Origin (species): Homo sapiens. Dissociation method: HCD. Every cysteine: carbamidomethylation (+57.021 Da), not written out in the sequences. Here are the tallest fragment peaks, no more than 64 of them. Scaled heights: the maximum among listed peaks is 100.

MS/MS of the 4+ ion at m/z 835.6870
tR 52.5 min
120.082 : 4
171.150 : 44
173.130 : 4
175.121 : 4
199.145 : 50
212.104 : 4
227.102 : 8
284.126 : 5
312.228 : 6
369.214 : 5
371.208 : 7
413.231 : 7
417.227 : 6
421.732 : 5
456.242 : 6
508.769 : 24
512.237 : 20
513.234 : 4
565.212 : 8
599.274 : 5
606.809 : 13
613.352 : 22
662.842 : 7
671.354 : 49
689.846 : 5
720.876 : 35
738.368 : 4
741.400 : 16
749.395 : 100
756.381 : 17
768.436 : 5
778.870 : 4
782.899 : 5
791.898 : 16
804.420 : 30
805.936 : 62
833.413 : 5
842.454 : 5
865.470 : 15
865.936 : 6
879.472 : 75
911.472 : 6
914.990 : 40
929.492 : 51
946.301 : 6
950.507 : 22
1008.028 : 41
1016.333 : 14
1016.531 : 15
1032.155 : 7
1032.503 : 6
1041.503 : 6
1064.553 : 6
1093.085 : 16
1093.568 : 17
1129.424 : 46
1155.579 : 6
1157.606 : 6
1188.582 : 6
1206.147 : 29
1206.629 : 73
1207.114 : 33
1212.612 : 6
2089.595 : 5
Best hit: M(+15.99)RLPVQTSPEGLDAAFIGVPLDTGTSNRPGAR
Confidence in the match: 99%
PTMs: oxidation on M1 | Precursor mass error: +4.4 ppm | Intensity explained: 64% | Bonds covered: 18 of 31 | From protein: Guanidino acid hydrolase, mitochondrial (AGMAT, Q9BSE5) | Taxon: Homo sapiens | Order taken from the database: M1-L3, P4-V5, P20-D22, T23-A31
Explained peaks:
y1: 175.121
y10: 1016.531
y10^2: 508.769
y13^2: 671.354
y14^2: 720.876
y15^2: 749.395
y16^2: 805.936
y17^2: 879.472
y18^2: 914.990
y19^2: 950.507
y20^2: 1008.028
y21^2: 1064.553
y22^2: 1093.085
y23^2: 1157.606
y24^3: 804.420
y25^3: 833.413
b3: 417.227
b5: 613.352
b6: 741.400
b6^2: 371.208
b7: 842.454
b7^2: 421.732
b8: 929.492
b10: 1155.579
b11: 1212.612
b11^2: 606.809
b14^2: 756.381
b15^2: 791.898
y13-17^2: 662.842
b8-18: 911.472
b8-18^2: 456.242
b15-18^2: 782.899
internal PE: 227.102
internal PEG: 284.126
internal PEGLD: 512.237
immonium F: 120.082